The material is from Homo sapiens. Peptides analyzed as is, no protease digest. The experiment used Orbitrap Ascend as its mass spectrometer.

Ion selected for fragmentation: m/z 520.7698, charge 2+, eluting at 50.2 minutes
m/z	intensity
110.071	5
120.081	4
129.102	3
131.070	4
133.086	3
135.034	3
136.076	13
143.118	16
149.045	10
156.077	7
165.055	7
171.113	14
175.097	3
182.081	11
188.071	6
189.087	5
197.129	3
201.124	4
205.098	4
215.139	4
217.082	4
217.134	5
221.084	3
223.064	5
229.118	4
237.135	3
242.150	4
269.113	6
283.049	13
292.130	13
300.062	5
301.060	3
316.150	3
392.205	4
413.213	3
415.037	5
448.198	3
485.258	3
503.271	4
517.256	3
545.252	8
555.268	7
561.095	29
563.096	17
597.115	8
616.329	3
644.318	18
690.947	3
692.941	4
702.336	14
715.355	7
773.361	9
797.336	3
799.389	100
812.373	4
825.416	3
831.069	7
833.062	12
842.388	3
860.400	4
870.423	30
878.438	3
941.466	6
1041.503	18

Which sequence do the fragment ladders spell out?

Precursor neutral mass is 1039.525 Da (m/z 520.7698, charge state 2+).

Stepping through the y ions from the C-terminus, beginning from water plus a proton (19.018):
y1 156.077: +137.059 = H
y3 392.205: +236.128 = a gap, perhaps H + V
y4 555.268: +163.063 = Y
y5 702.336: +147.068 = F
y6 799.389: +97.053 = P
y7 870.423: +71.034 = A
y8 941.466: +71.043 = A
Gap between the last y ion and the whole peptide (MH+): 99.07 = V

b series, N-terminal residue first, counted from a proton (1.007):
b2 171.113: +170.106 = a gap, perhaps A + V, or G + L/I
b3 242.150: +71.037 = A

These steps get as far as VAAPFY[236.128 Da]H, leaving the gaps open.

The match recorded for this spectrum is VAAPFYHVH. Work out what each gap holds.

HV weighs 236.127, for the gap of 236.128.
Calculated mass 1039.524 Da; observed 1039.525 Da.

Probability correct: 0.99
Ions assigned:
799.39	y6
870.42	y7
644.32	int. PFYHV
143.12	a2
171.11	b2
702.34	y5
136.08	Imm-Y
545.25	int. PFYH
156.08	y1
555.27	y4
941.47	y8
110.07	Imm-H
242.15	b3
392.21	y3
120.08	Imm-F
237.14	y2-H2O
448.20	int. FYH